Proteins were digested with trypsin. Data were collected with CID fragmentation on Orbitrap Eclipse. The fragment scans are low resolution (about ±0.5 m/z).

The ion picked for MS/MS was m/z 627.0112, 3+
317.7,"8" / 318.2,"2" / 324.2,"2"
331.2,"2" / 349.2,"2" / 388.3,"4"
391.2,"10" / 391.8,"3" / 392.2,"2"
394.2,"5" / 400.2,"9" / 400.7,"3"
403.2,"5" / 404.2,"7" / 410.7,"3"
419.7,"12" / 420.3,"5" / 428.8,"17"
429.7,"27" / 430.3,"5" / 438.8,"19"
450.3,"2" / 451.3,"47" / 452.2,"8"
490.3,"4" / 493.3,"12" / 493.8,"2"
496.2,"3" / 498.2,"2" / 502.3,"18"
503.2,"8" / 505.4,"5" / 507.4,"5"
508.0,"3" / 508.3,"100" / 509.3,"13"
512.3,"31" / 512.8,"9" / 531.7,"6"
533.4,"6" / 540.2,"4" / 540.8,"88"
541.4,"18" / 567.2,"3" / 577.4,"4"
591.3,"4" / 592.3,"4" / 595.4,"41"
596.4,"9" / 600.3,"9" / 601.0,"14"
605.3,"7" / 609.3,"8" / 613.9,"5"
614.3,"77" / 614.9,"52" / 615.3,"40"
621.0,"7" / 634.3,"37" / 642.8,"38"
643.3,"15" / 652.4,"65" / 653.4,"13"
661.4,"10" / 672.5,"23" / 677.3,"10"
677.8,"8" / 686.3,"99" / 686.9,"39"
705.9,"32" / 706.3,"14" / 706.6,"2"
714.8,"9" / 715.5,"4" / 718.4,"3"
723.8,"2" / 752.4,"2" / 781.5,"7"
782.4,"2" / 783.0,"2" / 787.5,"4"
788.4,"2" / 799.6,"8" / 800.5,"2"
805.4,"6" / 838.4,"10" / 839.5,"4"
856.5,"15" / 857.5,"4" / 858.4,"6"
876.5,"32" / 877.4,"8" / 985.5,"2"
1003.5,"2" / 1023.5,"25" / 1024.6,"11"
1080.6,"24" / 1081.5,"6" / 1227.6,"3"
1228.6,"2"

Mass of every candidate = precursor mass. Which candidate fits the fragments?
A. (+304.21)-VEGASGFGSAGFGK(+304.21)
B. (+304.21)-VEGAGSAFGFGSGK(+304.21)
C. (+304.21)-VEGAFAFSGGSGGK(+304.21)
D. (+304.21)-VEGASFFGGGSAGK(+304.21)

Selected: B, (+304.21)-VEGAGSAFGFGSGK(+304.21). Matched b and y ions per candidate: 8 for A, 19 for B, 7 for C and 8 for D.

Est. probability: 0.99
Assignments:
ion	m/z
y1	451.3
y2	508.3
y3	595.4
y4	652.4
y5	799.6
y5 2+	400.2
y6	856.5
y6 2+	428.8
y7	1003.5
y7 2+	502.3
b1	404.2
b2	533.4
b4	661.4
b5	718.4
b6	805.4
b7	876.5
b7 2+	438.8
b8	1023.5
b8 2+	512.3
b9	1080.6
b9 2+	540.8
b10	1227.6
b10 2+	614.3
b11 2+	642.8
b12 2+	686.3
b13 2+	714.8
y2-H2O	490.3
y3-H2O	577.4
y5-H2O	781.5
y6-H2O	838.4
y7-H2O	985.5
y7-H2O 2+	493.3
y10-H2O 2+	601.0
b6-H2O	787.5
b7-H2O 2+	429.7
b12-H2O 2+	677.3
b13-H2O 2+	705.9
a2	505.4
y1 13C	452.2
y2 13C	509.3
y3 13C	596.4
y4 13C	653.4
y5-H2O 13C	782.4
b6-H2O 13C	788.4
y5 13C	800.5
y6 13C	857.5
b7 13C	877.4
b8 13C	1024.6
b9 13C	1081.5
b10 13C	1228.6